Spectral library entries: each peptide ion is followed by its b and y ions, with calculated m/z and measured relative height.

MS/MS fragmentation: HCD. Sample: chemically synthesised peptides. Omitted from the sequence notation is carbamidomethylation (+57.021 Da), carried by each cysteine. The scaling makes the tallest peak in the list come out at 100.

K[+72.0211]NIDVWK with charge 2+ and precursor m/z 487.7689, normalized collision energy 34
147.113 (57) <y1>; 315.166 (59) <b2>; 333.192 (100) <y2>
428.250 (18) <b3>; 432.261 (29) <y3>; 543.277 (32) <b4>
547.287 (36) <y4>; 642.346 (8) <b5>; 660.372 (46) <y5>
774.414 (57) <y6>; 828.425 (2) <b6>

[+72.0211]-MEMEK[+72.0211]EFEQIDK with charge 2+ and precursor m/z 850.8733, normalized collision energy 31
147.113 (100) <y1>; 262.140 (74) <y2>; 375.224 (47) <y3>
390.200 (5) <y6²⁺>; 454.722 (1) <y7²⁺>; 464.152 (2) <b3>
503.282 (40) <y4>; 554.780 (2) <y8²⁺>; 593.195 (1) <b4>
619.301 (5) <y9²⁺>; 632.325 (31) <y5>; 663.765 (2) <b9²⁺>
684.821 (3) <y10²⁺>; 779.393 (47) <y6>; 908.436 (43) <y7>
1108.552 (27) <y8>; 1237.595 (20) <y9>

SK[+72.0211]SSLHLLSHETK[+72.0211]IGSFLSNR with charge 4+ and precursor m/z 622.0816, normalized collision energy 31
145.085 (5) <y2²⁺>; 175.119 (61) <y1>; 288.155 (30) <b2>
289.162 (6) <y2>; 356.685 (14) <b6²⁺>; 375.187 (18) <b3>
376.194 (98) <y3>; 413.227 (8) <b7²⁺>; 464.909 (3) <b12³⁺>
489.278 (53) <y4>; 531.614 (38) <b13³⁺>; 547.304 (5) <y9²⁺>
554.293 (13) <y14³⁺>; 569.309 (3) <b14³⁺>; 581.814 (16) <b10²⁺>
617.327 (2) <b16³⁺>; 636.346 (51) <y5>; 646.336 (4) <b11²⁺>
696.859 (34) <b12²⁺>; 704.380 (8) <y18³⁺>; 712.362 (10) <b6>
723.378 (45) <y6>; 774.394 (4) <y13²⁺>; 780.400 (100) <y7>
796.918 (31) <b13²⁺>; 893.484 (28) <y8>; 925.486 (8) <b16²⁺>
938.531 (4) <b8>; 1025.563 (9) <b9>; 1194.648 (9) <y10>

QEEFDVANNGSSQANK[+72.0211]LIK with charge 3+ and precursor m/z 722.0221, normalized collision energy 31
147.113 (100) <y1>; 187.144 (6) <y3²⁺>; 258.108 (46) <b2>
260.197 (45) <y2>; 373.281 (28) <y3>; 387.151 (35) <b3>
487.287 (21) <y8²⁺>; 534.219 (7) <b4>; 559.314 (17) <y10²⁺>
573.397 (17) <y4>; 687.440 (59) <y5>; 708.876 (1) <y13²⁺>
748.315 (34) <b6>; 758.477 (90) <y6>; 819.352 (22) <b7>
886.536 (29) <y7>; 889.458 (2) <y16²⁺>; 933.395 (5) <b8>
973.568 (67) <y8>; 1009.477 (3) <b18²⁺>; 1047.438 (3) <b9>
1060.600 (32) <y9>; 1104.459 (1) <b10>; 1117.621 (26) <y10>
1231.664 (7) <y11>; 1345.707 (3) <y12>; 1406.582 (1) <b13>
1416.744 (1) <y13>; 1591.662 (3) <b15>

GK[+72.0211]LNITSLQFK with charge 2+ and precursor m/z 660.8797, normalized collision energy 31
147.113 (7) <y1>; 258.145 (100) <b2>; 294.181 (23) <y2>
371.229 (19) <b3>; 422.240 (10) <y3>; 485.272 (4) <b4>
535.324 (6) <y4>; 598.356 (3) <b5>; 622.356 (18) <y5>
632.369 (2) <y10²⁺>; 699.404 (1) <b6>; 723.404 (27) <y6>
836.488 (9) <y7>; 950.531 (31) <y8>; 1027.578 (1) <b9>
1063.615 (29) <y9>

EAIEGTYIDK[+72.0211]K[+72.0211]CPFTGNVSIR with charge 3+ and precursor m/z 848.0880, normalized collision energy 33
175.119 (12) <y1>; 201.087 (11) <b2>; 288.203 (2) <y2>
314.171 (4) <b3>; 375.235 (8) <y3>; 443.214 (2) <b4>
474.303 (3) <y4>; 495.772 (8) <y9²⁺>; 588.346 (3) <y5>
601.283 (2) <b6>; 645.368 (22) <y6>; 746.416 (29) <y7>
764.346 (5) <b7>; 877.430 (3) <b8>; 893.484 (14) <y8>
990.537 (100) <y9>; 992.457 (2) <b9>; 1192.573 (4) <b10>
1392.689 (1) <b11>

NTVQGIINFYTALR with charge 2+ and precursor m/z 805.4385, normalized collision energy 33
175.119 (38) <y1>; 216.098 (42) <b2>; 288.203 (6) <y2>
315.166 (18) <b3>; 359.240 (7) <y3>; 443.225 (2) <b4>
460.288 (8) <y4>; 500.246 (5) <b5>; 613.330 (2) <b6>
623.351 (15) <y5>; 770.420 (13) <y6>; 884.462 (48) <y7>
997.547 (83) <y8>; 1110.631 (17) <y9>; 1167.652 (100) <y10>
1295.711 (80) <y11>; 1394.779 (14) <y12>

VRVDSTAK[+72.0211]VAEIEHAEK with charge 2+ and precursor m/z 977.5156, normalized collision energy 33
147.113 (11) <y1>; 276.155 (8) <y2>; 347.193 (29) <y3>
465.256 (8) <b8²⁺>; 470.272 (43) <b4>; 484.251 (51) <y4>
514.790 (12) <b9²⁺>; 550.309 (8) <b10²⁺>; 613.294 (23) <y5>
726.378 (10) <y6>; 804.423 (69) <b14²⁺>; 839.942 (46) <b15²⁺>
904.463 (62) <b16²⁺>; 926.458 (20) <y8>; 929.505 (17) <b8>
1025.526 (8) <y9>; 1028.573 (30) <b9>; 1099.611 (17) <b10>
1228.653 (70) <b11>; 1341.737 (28) <b12>; 1470.780 (100) <b13>
1607.839 (12) <b14>